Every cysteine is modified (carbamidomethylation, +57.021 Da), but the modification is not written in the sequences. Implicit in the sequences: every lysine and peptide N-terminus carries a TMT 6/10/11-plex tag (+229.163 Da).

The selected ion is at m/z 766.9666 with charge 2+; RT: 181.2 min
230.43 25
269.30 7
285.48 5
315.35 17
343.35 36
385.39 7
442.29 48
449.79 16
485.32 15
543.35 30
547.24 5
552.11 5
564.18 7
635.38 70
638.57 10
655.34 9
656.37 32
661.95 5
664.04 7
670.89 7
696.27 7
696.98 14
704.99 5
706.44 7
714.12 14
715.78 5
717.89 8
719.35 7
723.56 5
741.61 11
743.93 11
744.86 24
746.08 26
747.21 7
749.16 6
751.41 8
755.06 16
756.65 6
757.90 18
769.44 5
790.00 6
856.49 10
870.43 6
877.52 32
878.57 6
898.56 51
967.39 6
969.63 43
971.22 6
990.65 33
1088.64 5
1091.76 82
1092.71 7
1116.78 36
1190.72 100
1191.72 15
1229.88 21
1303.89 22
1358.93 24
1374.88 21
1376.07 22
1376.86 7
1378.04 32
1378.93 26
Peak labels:
564.18: y4
635.38: y5 +A
877.52: y7 +LE
990.65: y8 +L
1091.76: y9 +T
1190.72: y10 +V
343.35: b1 +L
442.29: b2 +V
543.35: b3 +T
656.37: b4 +L
769.44: b5 +L
898.56: b6 +E
969.63: b7 +A
1116.78: b8 +F
1229.88: b9 +I
1358.93: b10 +E
547.24: y4-NH3
638.57: b4-H2O
751.41: b5-H2O
315.35: a1
741.61: a5
1088.64: a8
757.90: precursor-H2O^2+
878.57: y7 iso1
1092.71: y9 iso1
1191.72: y10 iso1
Match: LVTLLEAFIER
Probability: 0.99
Mass error: +0.6 ppm; Intensity explained: 63%; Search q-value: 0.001; Protein: Serine/threonine-protein kinase prpf4B (PAPYR_5078, A0ABQ8UIG8); Residues: 1204-1214; Species: Paratrimastix pyriformis; Precursor neutral mass: 1531.919 Da

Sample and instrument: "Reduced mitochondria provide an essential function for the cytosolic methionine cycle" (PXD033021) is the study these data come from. The sample was prepared from Paratrimastix pyriformis. Experimental condition: material: cells; tmt channels: differential centrifugation subcellular fractions (LOPIT). The peptides come from proteins digested with trypsin. Instrument: Orbitrap Fusion (fragmentation by CID). Expect fragment mass errors of up to 0.5 m/z.